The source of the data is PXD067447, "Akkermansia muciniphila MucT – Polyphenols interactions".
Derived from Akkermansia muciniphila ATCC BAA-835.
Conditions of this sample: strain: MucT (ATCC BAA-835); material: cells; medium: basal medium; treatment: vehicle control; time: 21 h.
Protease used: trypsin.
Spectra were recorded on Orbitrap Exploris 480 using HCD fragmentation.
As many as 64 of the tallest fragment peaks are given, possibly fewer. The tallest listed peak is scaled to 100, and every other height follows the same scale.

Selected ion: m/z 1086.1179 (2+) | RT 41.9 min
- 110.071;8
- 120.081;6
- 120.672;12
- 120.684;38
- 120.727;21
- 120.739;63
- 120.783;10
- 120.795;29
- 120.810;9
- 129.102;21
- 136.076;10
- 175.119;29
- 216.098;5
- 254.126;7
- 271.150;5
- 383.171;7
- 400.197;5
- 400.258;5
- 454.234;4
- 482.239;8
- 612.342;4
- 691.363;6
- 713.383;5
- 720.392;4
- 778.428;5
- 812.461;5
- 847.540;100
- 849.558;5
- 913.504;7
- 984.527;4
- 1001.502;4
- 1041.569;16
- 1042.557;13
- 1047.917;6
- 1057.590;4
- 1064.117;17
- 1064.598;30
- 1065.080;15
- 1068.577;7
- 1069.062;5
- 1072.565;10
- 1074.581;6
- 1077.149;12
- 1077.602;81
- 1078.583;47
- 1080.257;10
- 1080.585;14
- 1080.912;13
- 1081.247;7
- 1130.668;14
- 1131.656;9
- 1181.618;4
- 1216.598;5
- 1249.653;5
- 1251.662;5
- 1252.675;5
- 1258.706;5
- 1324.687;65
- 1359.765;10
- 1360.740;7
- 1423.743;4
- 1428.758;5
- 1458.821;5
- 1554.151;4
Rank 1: NREVLTVTQPADGIYLLLR 0.99
PTMs: none; Precursor error: +4.7 ppm; Cleavages seen: 10 of 18; Source protein: Pre-heme d1 synthase (Amuc_0791, B2UQ90); Residues: 258-276; Neutral mass: 2170.221 Da
What each peak is:
175.119,y1+
847.540,y7+
1130.668,y10+
1258.706,y11+
1359.765,y12+
1458.821,y13+
271.150,b2+
400.197,b3+
612.342,b5+
713.383,b6+
812.461,b7+
913.504,b8+
1041.569,b9+
1324.687,b12+
691.363,b13++
254.126,b2-NH3+
383.171,b3-NH3+
482.239,b4-NH3+
1077.602,p-NH3++
136.076,immonium Y